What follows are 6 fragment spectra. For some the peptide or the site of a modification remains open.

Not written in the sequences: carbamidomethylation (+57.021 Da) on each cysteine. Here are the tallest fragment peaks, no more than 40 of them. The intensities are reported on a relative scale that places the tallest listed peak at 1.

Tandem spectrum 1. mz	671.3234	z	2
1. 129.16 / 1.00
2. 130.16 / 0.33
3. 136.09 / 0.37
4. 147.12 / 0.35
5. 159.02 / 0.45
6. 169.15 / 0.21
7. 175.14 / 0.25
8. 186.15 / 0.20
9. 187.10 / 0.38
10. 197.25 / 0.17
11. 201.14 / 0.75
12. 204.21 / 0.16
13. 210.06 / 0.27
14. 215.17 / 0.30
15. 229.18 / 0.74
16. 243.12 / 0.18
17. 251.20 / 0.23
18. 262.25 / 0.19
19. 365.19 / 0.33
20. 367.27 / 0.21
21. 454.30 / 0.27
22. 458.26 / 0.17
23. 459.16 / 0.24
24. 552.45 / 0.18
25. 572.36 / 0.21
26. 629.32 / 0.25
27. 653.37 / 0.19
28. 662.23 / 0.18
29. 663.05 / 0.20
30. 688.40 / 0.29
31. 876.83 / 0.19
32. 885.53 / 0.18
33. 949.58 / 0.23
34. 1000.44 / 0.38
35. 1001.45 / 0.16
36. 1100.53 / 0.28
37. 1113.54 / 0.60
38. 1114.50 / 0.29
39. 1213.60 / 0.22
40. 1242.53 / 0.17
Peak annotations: y1 175.14; y4 458.26; b6 653.37; precursor-H2O^2 662.23; y12 1213.60
Interpretation: QDSPKPSGSGEPR
Probability correct: 0.70

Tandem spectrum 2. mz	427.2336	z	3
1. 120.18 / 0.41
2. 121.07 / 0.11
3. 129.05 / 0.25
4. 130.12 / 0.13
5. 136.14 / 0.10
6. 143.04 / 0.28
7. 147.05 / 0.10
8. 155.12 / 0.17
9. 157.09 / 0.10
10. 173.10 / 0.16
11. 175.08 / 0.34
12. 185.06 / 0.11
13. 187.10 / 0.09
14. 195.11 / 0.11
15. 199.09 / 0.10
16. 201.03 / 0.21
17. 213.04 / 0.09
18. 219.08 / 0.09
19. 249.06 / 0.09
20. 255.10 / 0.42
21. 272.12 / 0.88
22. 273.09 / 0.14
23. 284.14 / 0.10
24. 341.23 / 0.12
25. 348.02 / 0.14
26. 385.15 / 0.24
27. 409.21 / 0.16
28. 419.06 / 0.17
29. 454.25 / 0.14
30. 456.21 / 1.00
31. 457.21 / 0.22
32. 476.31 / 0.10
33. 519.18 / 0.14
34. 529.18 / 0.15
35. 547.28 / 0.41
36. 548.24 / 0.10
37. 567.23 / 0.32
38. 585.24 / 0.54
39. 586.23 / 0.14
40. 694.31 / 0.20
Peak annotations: imm F 120.18; y1-H2O 157.09; y1 175.08; y2-NH3 255.10; y2 272.12; y3 385.15; y4 456.21; y4 13C 457.21; b4 476.31; b5-H2O 529.18; b5 547.28; b5 13C 548.24; y5 585.24; y5 13C 586.23; b6 694.31
Interpretation: KFAEAFEAIPR with an M+1 precursor
Probability correct: 0.90

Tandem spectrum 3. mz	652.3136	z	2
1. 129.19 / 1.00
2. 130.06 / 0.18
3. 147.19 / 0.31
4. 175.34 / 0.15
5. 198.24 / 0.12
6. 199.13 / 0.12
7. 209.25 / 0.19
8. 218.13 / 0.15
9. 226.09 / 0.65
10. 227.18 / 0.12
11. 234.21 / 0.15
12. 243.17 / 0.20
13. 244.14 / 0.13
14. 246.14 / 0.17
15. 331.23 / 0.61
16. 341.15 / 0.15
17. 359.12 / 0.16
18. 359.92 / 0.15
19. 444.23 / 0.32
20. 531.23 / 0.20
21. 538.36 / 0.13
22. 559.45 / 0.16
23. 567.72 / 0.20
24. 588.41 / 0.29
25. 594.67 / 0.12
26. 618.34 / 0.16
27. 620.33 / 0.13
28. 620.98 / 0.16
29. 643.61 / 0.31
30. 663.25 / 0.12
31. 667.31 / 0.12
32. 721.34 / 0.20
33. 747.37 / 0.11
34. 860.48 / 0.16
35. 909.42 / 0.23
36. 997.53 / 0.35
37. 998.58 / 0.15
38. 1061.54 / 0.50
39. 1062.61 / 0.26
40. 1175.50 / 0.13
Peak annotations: y1-H2O 129.19; y1 147.19; b2-NH3 226.09; y2 234.21; b2 243.17; y3 331.23; y4 444.23; y9^2 531.23; y5 559.45; y10^2 or a5 588.41; precursor-H2O^2 643.61; b7 860.48; y9 1061.54; y9 13C 1062.61; y10 1175.50
Interpretation: KNPEM(+15.99)EDLPSK
Probability correct: 0.99

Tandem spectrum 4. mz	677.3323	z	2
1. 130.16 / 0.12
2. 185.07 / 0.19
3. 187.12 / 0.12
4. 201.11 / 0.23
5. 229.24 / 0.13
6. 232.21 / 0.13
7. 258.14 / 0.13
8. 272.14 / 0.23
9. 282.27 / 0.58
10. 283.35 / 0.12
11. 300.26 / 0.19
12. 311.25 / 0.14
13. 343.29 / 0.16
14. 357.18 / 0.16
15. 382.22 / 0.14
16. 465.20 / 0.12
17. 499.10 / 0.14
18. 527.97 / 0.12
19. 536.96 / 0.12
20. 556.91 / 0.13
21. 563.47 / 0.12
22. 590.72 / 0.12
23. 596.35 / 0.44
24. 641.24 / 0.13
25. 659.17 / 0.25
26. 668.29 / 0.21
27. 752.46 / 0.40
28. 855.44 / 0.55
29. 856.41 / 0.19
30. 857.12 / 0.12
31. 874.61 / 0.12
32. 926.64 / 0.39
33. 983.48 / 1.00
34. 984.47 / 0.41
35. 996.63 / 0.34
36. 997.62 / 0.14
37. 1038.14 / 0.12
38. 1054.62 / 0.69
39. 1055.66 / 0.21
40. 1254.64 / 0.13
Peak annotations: y1-NH3 130.16; a3 272.14; b3-H2O 282.27; b3 300.26; y9^2 527.97; precursor-H2O^2 668.29; y8 926.64; y9 1054.62; y9 13C 1055.66
Interpretation: GNKQEAKCGFSK
Probability correct: 0.90

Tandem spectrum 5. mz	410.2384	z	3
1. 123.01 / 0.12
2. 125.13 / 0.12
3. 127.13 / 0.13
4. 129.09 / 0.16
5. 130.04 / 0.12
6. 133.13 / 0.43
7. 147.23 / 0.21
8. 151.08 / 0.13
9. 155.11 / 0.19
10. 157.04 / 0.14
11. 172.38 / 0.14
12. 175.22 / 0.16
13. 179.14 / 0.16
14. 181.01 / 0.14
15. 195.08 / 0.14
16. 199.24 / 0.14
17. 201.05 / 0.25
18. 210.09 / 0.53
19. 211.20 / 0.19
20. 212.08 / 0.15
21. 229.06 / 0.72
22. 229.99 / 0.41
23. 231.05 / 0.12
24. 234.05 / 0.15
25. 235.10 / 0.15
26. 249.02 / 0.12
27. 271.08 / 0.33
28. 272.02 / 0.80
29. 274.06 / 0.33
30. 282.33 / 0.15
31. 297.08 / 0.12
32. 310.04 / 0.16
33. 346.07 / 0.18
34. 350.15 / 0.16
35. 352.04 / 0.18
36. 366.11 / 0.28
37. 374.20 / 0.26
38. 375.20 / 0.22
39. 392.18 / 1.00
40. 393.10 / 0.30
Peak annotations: y1 175.22; a2 229.06; y2 272.02
Interpretation: QKTSLLASGAPR
Probability correct: 0.95

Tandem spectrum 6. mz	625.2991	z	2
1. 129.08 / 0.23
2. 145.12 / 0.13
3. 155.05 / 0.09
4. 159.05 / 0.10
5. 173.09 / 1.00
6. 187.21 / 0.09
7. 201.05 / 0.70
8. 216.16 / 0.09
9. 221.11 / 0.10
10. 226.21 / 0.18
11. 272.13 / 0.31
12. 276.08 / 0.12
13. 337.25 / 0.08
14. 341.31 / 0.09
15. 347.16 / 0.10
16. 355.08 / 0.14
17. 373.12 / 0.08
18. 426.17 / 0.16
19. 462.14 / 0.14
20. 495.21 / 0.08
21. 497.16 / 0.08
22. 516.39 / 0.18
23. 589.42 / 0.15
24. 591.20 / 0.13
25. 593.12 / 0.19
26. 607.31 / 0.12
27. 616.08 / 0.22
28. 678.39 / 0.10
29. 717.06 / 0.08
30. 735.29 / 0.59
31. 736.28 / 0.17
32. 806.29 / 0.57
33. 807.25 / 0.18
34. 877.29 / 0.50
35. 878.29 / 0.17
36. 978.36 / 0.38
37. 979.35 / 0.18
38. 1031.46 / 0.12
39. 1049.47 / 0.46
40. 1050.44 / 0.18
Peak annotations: y1-H2O 129.08; a2 173.09; b2 201.05; y2 276.08; y3 347.16; y4 462.14; y10-H2O^2 516.39; precursor-H2O^2 616.08; y10-H2O 1031.46; y10 1049.47; y10 13C 1050.44
Interpretation: LSSGEEKGDAEK
Probability correct: 0.90

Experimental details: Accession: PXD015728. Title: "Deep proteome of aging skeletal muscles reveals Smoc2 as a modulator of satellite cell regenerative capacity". Derived from Homo sapiens. The proteins underwent trypsin digestion. Mass spectrometer: Orbitrap Fusion Lumos. The fragment scans are low resolution (about ±0.5 m/z).